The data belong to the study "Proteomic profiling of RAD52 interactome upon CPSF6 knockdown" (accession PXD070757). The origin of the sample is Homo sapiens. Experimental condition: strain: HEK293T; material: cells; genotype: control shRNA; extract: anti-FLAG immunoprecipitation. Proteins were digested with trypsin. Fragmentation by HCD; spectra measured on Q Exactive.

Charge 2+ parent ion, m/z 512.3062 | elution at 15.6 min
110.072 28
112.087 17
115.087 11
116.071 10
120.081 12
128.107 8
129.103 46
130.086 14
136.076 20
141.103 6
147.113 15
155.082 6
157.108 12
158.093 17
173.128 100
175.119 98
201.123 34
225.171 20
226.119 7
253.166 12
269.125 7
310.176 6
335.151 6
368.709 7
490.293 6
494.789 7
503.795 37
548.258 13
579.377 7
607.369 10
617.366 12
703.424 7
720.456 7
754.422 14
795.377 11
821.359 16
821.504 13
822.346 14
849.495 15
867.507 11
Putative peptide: RIHSLLER - secure, 99%
Elemental formula: C44H78N16O12; Precursor mass error: -0.6 ppm; Matched intensity: 45%; Bond coverage: 6 of 7; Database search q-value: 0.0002; Organism: Homo sapiens; Measured neutral mass: 1022.598 Da
Peak identities: 110.07 = Imm-H | 112.09 = Imm-R-NH3 | 157.11 = y1-H2O | 158.09 = y1-NH3 | 175.12 = y1 | 253.17 = b2-NH3 | 368.71 = y6-H2O^2 | 503.80 = prec-NH3^2 | 579.38 = a5 | 607.37 = b5 | 617.37 = y5 | 703.42 = b6-NH3 | 720.46 = b6 | 754.42 = y6 | 821.50 = a7 | 849.50 = b7 | 867.51 = y7